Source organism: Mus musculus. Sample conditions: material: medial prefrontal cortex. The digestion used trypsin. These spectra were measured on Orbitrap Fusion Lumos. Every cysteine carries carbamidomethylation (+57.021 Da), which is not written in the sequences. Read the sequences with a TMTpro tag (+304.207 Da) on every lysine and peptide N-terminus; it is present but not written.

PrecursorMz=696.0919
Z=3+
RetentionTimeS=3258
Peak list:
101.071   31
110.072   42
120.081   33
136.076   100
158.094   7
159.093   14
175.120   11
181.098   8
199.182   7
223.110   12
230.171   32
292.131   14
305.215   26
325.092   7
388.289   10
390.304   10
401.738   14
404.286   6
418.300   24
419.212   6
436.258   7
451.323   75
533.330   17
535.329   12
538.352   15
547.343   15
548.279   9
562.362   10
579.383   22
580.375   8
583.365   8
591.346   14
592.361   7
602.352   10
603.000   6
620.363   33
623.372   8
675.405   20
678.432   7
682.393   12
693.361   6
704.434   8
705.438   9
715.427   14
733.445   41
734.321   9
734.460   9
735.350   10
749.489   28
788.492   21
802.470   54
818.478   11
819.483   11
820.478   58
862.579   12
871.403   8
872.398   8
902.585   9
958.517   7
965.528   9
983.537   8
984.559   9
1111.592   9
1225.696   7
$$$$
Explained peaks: {"y1 +K": 451.32, "y2 +Q": 579.38, "y4 +GL": 749.49, "y5 +L": 862.58, "b1 +V": 404.29, "b2 +E": 533.33, "b3 +S": 620.36, "b4 +L": 733.45, "b5 +S": 820.48, "b6 +Y": 983.54, "b7 +Q": 1111.59, "y2-NH3": 562.36, "b3-H2O": 602.35, "b4-H2O": 715.43, "b5-H2O": 802.47, "b6-H2O": 965.53, "a3": 592.36, "YQ internal": 292.13, "imm. Q": 101.07, "imm. Y": 136.08, "whole tag": 305.22}
Potential peptides:
#1 VESLSYQLLGLQK (confidence 90%)
Modifications: only the fixed ones; Theoretical neutral mass: 2085.2331 Da; Explained intensity: 53%; Bonds covered: 11 of 12; Protein match: Lamin-B2 (Lmnb2, P21619); Taxon: Mus musculus
Probable co-eluting peptide: LEQLLQALHADSQASR, charge 3, m/z 695.39; its peaks: y1 175.12, b2 547.34, y5 548.28, b3 675.41, b4 788.49, y8 871.40